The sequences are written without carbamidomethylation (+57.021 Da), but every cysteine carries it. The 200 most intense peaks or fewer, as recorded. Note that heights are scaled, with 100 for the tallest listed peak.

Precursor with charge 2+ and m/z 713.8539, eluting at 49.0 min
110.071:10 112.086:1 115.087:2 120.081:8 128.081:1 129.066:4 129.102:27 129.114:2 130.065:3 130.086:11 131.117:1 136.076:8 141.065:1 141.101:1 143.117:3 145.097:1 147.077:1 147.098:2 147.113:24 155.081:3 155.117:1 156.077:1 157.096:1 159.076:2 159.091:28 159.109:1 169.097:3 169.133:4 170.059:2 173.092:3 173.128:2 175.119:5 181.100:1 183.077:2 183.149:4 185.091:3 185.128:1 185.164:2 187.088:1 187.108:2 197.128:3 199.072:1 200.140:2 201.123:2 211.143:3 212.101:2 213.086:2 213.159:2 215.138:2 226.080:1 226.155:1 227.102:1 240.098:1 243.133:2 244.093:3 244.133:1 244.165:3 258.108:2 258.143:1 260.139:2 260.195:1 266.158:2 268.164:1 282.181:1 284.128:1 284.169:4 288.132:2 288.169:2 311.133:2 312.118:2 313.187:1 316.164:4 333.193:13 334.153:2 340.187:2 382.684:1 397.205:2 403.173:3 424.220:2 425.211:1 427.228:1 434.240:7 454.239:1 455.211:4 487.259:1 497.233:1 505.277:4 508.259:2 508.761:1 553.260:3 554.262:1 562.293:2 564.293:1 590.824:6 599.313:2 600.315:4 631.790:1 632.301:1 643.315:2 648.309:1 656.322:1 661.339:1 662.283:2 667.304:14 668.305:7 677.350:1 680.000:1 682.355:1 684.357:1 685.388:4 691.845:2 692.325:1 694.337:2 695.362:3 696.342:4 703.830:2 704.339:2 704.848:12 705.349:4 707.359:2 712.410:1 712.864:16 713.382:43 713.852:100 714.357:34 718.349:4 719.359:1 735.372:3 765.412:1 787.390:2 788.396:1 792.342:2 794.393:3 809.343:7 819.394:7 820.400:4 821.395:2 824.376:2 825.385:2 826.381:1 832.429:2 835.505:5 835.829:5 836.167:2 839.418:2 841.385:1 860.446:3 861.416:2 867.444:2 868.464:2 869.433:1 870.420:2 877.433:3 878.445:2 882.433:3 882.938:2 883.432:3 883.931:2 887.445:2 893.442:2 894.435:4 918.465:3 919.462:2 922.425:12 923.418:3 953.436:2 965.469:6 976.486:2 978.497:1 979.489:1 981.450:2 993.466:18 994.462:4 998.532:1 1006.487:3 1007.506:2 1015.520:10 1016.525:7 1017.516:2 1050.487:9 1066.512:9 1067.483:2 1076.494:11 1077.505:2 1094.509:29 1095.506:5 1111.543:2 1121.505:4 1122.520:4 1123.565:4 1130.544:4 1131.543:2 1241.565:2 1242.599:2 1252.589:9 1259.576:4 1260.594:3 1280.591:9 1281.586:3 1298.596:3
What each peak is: 713.852 = precursor++ | 714.357 = precursor++ 13C | 1094.509 = b9 | 159.091 = imm. W | 129.102 = y1-H2O | 147.113 = y1 | 993.466 = b8 | 333.193 = y2 | 704.848 = precursor-H2O++ | 922.425 = b7 | 1076.494 = b9-H2O | 130.086 = y1-NH3 | 1252.589 = a10 | 1280.591 = b10 | 1066.512 = a9 | 120.081 = imm. F | 434.240 = y3 | 809.343 = b6 | 590.824 = y9++ | 965.469 = a8 | 1095.506 = b9 13C | 705.349 = precursor-H2O++ 13C | 505.277 = y4 | 894.435 = a7 | 316.164 = y2-NH3 | 994.462 = b8 13C | 403.173 = b3 | 1281.586 = b10 13C | 1077.505 = b9-H2O 13C | 129.114 = imm. R | 1007.506 = y8-NH3 | 497.233 = b8++ | 112.086 = imm. R-NH3 | 631.790 = b10-H2O++
Peptide call: MDRQMFLATWK
Match confidence: firm, 99%
Formula: C64H99N17O16S2
Calculated monoisotopic mass: 1425.6897 Da
Precursor mass error: +2.5 ppm
Explained intensity: 48%
Backbone bonds with an ion: 7 of 10
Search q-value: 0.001
Neutral mass: 1425.693 Da
Order not fixed by the main ion series: M1-D2, Q4-F6

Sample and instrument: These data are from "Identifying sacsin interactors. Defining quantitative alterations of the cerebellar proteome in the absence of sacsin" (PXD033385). Organisms in this study: Homo sapiens and Mus musculus. Enzymatic digestion was performed using trypsin. For these spectra the fragmentation method was HCD.